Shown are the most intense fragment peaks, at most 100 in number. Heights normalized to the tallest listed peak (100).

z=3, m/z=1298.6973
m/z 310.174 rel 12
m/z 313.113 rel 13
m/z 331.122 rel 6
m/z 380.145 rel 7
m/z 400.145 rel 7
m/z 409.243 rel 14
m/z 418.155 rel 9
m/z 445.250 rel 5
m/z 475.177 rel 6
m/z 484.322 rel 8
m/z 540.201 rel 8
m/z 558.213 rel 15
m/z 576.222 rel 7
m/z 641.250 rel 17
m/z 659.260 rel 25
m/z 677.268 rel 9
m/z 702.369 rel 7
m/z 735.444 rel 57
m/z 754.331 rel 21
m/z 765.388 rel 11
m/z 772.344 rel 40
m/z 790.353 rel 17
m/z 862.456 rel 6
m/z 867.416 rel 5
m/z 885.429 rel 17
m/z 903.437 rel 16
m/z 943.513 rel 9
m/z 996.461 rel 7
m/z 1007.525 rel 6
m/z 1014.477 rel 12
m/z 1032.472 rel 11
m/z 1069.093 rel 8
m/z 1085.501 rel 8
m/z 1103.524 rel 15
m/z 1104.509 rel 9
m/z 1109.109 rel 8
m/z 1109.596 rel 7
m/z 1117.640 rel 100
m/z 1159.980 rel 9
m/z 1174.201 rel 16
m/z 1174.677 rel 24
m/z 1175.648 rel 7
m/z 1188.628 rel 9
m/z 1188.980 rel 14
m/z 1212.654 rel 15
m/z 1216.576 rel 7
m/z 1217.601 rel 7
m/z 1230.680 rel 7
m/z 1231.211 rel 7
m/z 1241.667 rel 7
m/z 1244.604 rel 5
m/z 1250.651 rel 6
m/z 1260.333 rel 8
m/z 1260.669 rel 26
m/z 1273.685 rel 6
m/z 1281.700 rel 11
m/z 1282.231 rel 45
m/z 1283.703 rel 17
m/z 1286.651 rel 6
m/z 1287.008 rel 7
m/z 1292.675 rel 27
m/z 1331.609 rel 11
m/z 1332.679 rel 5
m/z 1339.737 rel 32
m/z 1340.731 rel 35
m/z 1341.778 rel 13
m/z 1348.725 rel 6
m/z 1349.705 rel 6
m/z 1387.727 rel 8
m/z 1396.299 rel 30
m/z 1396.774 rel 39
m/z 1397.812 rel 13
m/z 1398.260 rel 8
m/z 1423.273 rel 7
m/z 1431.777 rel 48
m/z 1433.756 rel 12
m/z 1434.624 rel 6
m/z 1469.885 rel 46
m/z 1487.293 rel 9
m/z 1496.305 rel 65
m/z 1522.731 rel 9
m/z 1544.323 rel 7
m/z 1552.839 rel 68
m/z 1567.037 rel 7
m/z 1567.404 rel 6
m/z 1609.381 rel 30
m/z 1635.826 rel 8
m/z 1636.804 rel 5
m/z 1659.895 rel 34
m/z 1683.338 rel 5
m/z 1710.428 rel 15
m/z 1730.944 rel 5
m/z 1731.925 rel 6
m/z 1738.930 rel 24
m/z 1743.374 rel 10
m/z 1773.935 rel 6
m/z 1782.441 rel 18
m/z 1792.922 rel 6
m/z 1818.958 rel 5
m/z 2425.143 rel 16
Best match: DGSASGTTLLEALDCILPPTRPTDKPLRLPLQDVYK
Match confidence: 0.99
Modified residues: none; Explained intensity: 67%; Cleavages seen: 20 of 35; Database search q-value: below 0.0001; From protein: Elongation factor 1-alpha 1 (Eef1a1, P10126); Location: 220-255; Protein's organism: Mus musculus; Order not shown by the fragments: D1-A4, P19-D24, P26-L29, P30-D33, Y35-K36
Identified fragments: {"310.17": "y2", "313.11": "b4-H2O", "331.12": "b4", "400.15": "b5-H2O", "409.24": "y3", "418.16": "b5", "475.18": "b6", "558.21": "b7-H2O", "576.22": "b7", "659.26": "b8-H2O", "677.27": "b8", "735.44": "y12²⁺", "772.34": "b9-H2O", "790.35": "b9", "862.46": "y7", "885.43": "b10-H2O", "903.44": "b10", "1014.48": "b11-H2O", "1032.47": "b11", "1069.09": "y18²⁺", "1085.50": "b12-H2O", "1103.52": "b12", "1109.11": "y19-NH3²⁺", "1117.64": "y19²⁺", "1174.20": "y20²⁺", "1216.58": "b13", "1273.69": "y22-NH3²⁺", "1282.23": "y22²⁺", "1292.68": "p-H2O³⁺", "1331.61": "b14", "1339.74": "y23²⁺", "1341.78": "y11", "1396.30": "y24²⁺", "1423.27": "y25-NH3²⁺", "1431.78": "y25²⁺", "1434.62": "b15", "1469.89": "y12", "1487.29": "y26-H2O²⁺", "1496.31": "y26²⁺", "1544.32": "y27-NH3²⁺", "1552.84": "y27²⁺", "1609.38": "y28²⁺", "1659.90": "y29²⁺", "1710.43": "y30²⁺", "1738.93": "y31²⁺", "1743.37": "b33²⁺", "1773.94": "y32-NH3²⁺", "1782.44": "y32²⁺", "1792.92": "b34²⁺", "2425.14": "b24"}

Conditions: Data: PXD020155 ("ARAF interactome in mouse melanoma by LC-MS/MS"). In terms of species, the sample is from Mus musculus. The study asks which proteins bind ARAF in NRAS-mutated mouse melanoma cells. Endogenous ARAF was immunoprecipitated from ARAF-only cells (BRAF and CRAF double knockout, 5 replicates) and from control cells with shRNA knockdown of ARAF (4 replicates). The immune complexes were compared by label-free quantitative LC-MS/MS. Conditions of this sample: strain: NRAS-mutated mouse melanoma cells; material: cultured melanoma cells; medium: HAM F-12 with 10% fetal bovine serum; extract: anti-ARAF immunoprecipitation, on-bead tryptic digest. Digestion: trypsin. Peptides were fragmented with HCD and the spectra were recorded on Q Exactive HF-X.